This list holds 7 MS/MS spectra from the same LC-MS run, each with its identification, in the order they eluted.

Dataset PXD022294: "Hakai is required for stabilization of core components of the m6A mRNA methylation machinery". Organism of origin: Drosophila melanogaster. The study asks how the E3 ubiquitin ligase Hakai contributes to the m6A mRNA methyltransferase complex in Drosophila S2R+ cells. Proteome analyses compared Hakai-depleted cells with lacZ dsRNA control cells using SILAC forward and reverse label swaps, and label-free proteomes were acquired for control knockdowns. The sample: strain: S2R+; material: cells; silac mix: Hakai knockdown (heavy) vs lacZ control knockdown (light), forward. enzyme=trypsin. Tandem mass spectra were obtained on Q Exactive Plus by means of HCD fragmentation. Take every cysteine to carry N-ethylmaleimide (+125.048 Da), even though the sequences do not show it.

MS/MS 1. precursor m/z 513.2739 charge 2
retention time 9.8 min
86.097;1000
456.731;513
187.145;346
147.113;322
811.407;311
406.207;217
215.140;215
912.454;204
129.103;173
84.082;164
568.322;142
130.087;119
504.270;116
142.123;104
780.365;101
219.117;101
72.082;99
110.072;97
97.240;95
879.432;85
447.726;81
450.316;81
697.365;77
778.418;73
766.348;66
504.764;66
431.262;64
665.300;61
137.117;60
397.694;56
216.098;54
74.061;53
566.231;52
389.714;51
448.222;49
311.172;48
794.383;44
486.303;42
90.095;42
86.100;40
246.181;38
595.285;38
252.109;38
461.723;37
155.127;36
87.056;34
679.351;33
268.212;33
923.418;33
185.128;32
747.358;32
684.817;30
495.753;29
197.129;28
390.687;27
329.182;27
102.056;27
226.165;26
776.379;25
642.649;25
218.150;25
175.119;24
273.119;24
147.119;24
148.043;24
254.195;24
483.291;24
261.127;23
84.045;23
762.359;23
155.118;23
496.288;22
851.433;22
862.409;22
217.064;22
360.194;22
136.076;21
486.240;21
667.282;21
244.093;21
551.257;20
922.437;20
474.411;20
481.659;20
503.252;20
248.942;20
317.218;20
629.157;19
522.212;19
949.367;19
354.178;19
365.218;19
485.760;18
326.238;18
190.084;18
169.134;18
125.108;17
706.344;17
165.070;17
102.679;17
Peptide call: ITNEHNAVK
Match probability: 0.99
PTMs: none; Protein: Relative of woc, isoform C (row, A0A0B4KER0); Measured neutral mass: 1024.533 Da
Peaks accounted for: imm L/I at 86.097 | y8^2 at 456.731 | a2 at 187.145 | y1 at 147.113 | y7 at 811.407 | y7^2 at 406.207 | b2 at 215.140 | y8 at 912.454 | y1-H2O at 129.103 | imm K-NH3 at 84.082 | y5 at 568.322 | y1-NH3 at 130.087 | precursor-H2O^2 at 504.270 | b7 at 780.365 | imm V at 72.082 | imm H at 110.072 | b8 at 879.432 | y8-H2O^2 at 447.726 | y6 at 697.365 | precursor-NH3^2 at 504.764 | y4 at 431.262 | y7-NH3^2 at 397.694 | internal-TN at 216.098 | imm T at 74.061 | y8-NH3^2 at 448.222 | b3-H2O at 311.172 | y7-NH3 at 794.383 | y2 at 246.181 | b5 at 595.285 | internal-HN at 252.109 | imm N at 87.056 | y6-H2O at 679.351 | b2-H2O at 197.129 | b7^2 at 390.687 | b3 at 329.182 | imm E at 102.056 | imm E-H2O at 84.045 | b7-H2O at 762.359 | a8 at 851.433 | b8-NH3 at 862.409 | internal-NE at 244.093 | y3 at 317.218

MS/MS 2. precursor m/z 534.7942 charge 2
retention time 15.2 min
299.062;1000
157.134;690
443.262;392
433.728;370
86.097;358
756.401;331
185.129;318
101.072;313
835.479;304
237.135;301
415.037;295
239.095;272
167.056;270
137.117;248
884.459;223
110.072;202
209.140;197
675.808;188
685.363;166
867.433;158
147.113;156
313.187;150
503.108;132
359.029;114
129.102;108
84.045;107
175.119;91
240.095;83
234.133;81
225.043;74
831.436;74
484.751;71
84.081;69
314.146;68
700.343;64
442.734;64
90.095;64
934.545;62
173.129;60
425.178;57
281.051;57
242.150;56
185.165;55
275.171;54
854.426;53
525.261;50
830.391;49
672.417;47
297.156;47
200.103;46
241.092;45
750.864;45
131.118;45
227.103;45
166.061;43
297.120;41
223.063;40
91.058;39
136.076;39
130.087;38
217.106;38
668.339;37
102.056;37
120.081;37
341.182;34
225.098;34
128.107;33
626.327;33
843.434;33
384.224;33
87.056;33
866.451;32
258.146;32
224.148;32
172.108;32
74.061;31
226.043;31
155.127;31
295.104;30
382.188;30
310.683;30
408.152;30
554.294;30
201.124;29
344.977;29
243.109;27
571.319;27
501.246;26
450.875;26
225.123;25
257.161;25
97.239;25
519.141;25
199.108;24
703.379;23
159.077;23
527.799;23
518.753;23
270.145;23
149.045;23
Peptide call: AIQANQPAQK
Match probability: 0.99
PTMs: none; Protein: Transcription initiation factor TFIID subunit 6 (Taf6, P49847); Measured neutral mass: 1067.574 Da
Peaks accounted for: a2 at 157.134 | y4 at 443.262 | imm L/I at 86.097 | y7 at 756.401 | b2 at 185.129 | imm Q at 101.072 | y8 at 884.459 | y6 at 685.363 | y8-NH3 at 867.433 | y1 at 147.113 | b3 at 313.187 | y1-H2O at 129.102 | imm Q-NH3 at 84.045 | imm K-NH3 at 84.081 | internal-QAN at 314.146 | y8^2 at 442.734 | y2 at 275.171 | internal-QPA at 297.156 | y1-NH3 at 130.087 | y6-NH3 at 668.339 | b6 at 626.327 | b4 at 384.224 | imm N at 87.056 | y2-NH3 at 258.146 | y5-NH3 at 554.294 | y5 at 571.319 | y2-H2O at 257.161

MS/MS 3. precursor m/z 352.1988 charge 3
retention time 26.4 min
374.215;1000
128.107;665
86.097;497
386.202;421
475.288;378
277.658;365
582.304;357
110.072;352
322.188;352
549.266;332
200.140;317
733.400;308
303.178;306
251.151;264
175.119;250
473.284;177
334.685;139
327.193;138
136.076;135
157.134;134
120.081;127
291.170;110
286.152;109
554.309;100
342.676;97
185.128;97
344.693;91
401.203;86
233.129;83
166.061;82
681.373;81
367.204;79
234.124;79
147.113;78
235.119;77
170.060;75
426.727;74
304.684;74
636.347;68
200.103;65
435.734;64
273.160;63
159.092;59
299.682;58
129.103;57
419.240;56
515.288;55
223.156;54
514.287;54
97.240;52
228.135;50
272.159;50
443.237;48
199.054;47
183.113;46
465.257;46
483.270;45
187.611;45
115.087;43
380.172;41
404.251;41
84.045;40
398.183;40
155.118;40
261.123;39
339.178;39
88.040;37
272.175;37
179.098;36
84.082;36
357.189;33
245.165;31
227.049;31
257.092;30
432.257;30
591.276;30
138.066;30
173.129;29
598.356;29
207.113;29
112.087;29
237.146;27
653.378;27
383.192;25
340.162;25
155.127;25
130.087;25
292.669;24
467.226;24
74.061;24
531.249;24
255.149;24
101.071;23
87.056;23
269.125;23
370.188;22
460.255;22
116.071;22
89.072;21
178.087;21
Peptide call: ALHPYVAQR
Match probability: 0.99
PTMs: none; Protein: Dymeclin (CG8230, Q7KNA0); Measured neutral mass: 1053.575 Da
Peaks accounted for: y3 at 374.215 | imm L/I at 86.097 | b5 at 582.304 | imm H at 110.072 | b3 at 322.188 | y6 at 733.400 | y2 at 303.178 | internal-LH at 251.151 | y1 at 175.119 | y4 at 473.284 | imm Y at 136.076 | a2 at 157.134 | y2-NH3 at 286.152 | a5 at 554.309 | b2 at 185.128 | internal-PY-CO at 233.129 | b6 at 681.373 | y6^2 at 367.204 | internal-HP at 235.119 | y5 at 636.347 | internal-AQ at 200.103 | y7^2 at 435.734 | b4 at 419.240 | internal-LH-CO at 223.156 | y3^2 at 187.611 | imm Q-NH3 at 84.045 | internal-HPY at 398.183 | internal-PY at 261.123 | y3-NH3^2 at 179.098 | y3-NH3 at 357.189 | imm R-NH3 at 112.087 | y4^2 at 237.146 | a6 at 653.378 | imm Q at 101.071

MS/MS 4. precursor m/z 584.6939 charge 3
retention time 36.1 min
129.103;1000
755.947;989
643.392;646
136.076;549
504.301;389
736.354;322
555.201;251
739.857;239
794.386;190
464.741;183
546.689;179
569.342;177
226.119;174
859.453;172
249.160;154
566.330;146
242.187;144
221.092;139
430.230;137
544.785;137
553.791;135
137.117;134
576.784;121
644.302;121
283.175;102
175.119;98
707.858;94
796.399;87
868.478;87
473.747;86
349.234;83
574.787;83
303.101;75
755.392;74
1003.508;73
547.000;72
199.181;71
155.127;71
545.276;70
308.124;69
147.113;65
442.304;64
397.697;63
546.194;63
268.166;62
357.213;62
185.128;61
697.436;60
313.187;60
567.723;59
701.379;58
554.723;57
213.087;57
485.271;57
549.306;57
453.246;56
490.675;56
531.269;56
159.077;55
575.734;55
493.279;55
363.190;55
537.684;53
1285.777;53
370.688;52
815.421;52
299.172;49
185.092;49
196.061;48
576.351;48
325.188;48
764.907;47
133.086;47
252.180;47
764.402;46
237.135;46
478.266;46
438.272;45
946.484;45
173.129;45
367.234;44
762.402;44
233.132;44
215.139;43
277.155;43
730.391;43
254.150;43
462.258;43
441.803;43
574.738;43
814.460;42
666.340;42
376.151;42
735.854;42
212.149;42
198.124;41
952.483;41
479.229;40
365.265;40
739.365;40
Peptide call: LKPQPHQLIKPTPVR
Match probability: 0.90
PTMs: none; Protein: CCR4-NOT transcription complex subunit 3 (Not3, Q7K126); Measured neutral mass: 1751.060 Da
Peaks accounted for: y13^2 at 755.947 | y11^2 at 643.392 | y13^3 at 504.301 | y5 at 569.342 | b2 at 242.187 | y1 at 175.119 | y14^3 at 547.000 | y6 at 697.436 | y11 at 1285.777

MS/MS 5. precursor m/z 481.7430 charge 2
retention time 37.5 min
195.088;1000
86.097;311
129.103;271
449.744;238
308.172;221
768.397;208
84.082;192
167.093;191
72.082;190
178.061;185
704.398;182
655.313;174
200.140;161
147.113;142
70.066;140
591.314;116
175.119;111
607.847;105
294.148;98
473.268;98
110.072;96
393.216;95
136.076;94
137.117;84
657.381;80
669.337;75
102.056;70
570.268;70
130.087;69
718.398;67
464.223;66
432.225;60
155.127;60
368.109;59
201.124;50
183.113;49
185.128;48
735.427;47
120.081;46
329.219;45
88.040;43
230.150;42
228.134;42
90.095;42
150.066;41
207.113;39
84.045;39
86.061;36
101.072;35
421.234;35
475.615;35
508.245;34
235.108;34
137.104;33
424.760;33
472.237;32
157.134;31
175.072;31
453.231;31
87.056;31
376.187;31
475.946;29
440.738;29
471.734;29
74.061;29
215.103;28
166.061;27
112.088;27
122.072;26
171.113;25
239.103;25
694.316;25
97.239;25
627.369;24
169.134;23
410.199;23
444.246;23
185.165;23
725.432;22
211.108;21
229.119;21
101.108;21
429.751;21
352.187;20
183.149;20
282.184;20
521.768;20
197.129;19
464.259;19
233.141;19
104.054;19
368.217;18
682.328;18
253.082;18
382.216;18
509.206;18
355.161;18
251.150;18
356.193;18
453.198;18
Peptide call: GHIFDVM[Oxidation]K
Match probability: 0.99
PTMs: oxidation on M7; Protein: Malic enzyme (Men-b, E1JIZ4); Measured neutral mass: 961.471 Da
Peaks accounted for: b2 at 195.088 | imm L/I at 86.097 | y1-H2O at 129.103 | precursor-CH4SO^2 at 449.744 | b3 at 308.172 | y6 at 768.397 | imm K-NH3 at 84.082 | a2 at 167.093 | imm V at 72.082 | y6-CH4SO at 704.398 | y5 at 655.313 | y1 at 147.113 | y5-CH4SO at 591.314 | y2 at 294.148 | imm H at 110.072 | y3 at 393.216 | b6 at 669.337 | b5 at 570.268 | y1-NH3 at 130.087 | imm F at 120.081 | y3-CH4SO at 329.219 | imm D at 88.040 | y2-CH4SO at 230.150 | y7-CH4SO^2 at 421.234 | y4 at 508.245 | y7^2 at 453.231 | y3-NH3 at 376.187 | internal-DV at 215.103 | y4-CH4SO at 444.246 | imm K at 101.108 | imm M at 104.054 | internal-FDVM[Oxidation] at 509.206 | internal-HI at 251.150

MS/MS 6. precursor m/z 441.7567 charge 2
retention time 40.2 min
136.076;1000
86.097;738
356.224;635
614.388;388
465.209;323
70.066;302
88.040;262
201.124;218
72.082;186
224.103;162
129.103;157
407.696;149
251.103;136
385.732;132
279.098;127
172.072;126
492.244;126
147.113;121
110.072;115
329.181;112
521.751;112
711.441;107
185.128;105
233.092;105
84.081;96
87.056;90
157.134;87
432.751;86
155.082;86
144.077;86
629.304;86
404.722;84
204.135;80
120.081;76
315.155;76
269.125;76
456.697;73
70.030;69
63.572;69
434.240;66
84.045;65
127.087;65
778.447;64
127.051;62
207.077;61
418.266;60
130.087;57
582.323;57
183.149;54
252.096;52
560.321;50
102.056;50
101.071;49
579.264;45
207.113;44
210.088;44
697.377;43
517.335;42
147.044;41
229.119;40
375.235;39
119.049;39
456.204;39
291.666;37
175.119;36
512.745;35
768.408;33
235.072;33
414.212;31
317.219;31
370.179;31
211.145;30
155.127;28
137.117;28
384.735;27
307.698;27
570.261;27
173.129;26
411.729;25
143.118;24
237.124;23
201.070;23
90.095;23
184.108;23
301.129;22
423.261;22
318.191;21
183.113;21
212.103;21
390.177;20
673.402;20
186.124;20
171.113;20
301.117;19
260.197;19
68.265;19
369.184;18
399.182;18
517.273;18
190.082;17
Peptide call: NGPPVTLGK
Match probability: 0.99
PTMs: none; Protein: NudC domain-containing protein 1 (HSP20, Q9VYT5); Measured neutral mass: 881.499 Da
Peaks accounted for: imm L/I at 86.097 | y7^2 at 356.224 | y6 at 614.388 | imm P at 70.066 | y4-NH3^2 at 201.124 | imm V at 72.082 | y1-H2O at 129.103 | b2 at 172.072 | y1 at 147.113 | y7 at 711.441 | imm K-NH3 at 84.081 | a1 at 87.056 | precursor-H2O^2 at 432.751 | a2 at 144.077 | y2 at 204.135 | b3 at 269.125 | y4 at 418.266 | y1-NH3 at 130.087 | b3-NH3 at 252.096 | y5 at 517.335 | y3 at 317.219 | y8^2 at 384.735 | y6^2 at 307.698 | y2-H2O at 186.124

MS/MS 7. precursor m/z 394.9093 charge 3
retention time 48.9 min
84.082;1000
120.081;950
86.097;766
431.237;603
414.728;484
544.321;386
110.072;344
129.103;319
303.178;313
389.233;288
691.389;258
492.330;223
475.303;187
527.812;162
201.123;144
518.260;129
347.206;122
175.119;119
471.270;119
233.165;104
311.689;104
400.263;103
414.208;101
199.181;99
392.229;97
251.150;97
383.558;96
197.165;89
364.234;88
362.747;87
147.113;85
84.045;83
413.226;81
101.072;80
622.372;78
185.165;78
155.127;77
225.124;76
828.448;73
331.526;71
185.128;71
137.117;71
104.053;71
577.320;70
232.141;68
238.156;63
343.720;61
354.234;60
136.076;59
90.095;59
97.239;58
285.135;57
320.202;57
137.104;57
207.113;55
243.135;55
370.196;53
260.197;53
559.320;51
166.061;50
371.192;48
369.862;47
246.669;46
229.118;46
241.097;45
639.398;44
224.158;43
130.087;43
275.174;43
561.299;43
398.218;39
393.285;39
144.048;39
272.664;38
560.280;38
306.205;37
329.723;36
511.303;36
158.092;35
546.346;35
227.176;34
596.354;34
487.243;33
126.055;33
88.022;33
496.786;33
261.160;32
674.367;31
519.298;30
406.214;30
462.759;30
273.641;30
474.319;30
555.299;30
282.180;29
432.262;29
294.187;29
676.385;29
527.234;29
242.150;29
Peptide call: KLIHFLQAGR
Match probability: 0.99
PTMs: none; Protein: Rho GTPase activating protein at 71E, isoform D (RhoGAP71E, B7Z058); Measured neutral mass: 1181.706 Da
Peaks accounted for: imm K-NH3 at 84.082 | imm F at 120.081 | imm L/I at 86.097 | y4 at 431.237 | y7^2 at 414.728 | y5 at 544.321 | imm H at 110.072 | y3 at 303.178 | precursor-NH3^3 at 389.233 | y6 at 691.389 | b4 at 492.330 | b4-NH3 at 475.303 | y9^2 at 527.812 | y1 at 175.119 | y8^2 at 471.270 | internal-FL-CO at 233.165 | b5-NH3^2 at 311.689 | y4-NH3 at 414.208 | internal-LI-CO at 199.181 | internal-IH at 251.150 | internal-LIH at 364.234 | imm Q-NH3 at 84.045 | y4-H2O at 413.226 | imm Q at 101.072 | b5-NH3 at 622.372 | y7 at 828.448 | y2 at 232.141 | b4-NH3^2 at 238.156 | internal-HF at 285.135 | b5^2 at 320.202 | b4^2 at 246.669 | b5 at 639.398 | internal-IHF at 398.218 | y5^2 at 272.664 | internal-LIHF at 511.303 | y1-NH3 at 158.092 | internal-LI at 227.176 | internal-FL at 261.160 | y6-NH3 at 674.367 | y9-NH3^2 at 519.298 | y7-NH3^2 at 406.214 | y8-NH3^2 at 462.759 | b4-H2O at 474.319 | b7-NH3^2 at 432.262 | internal-LQ at 242.150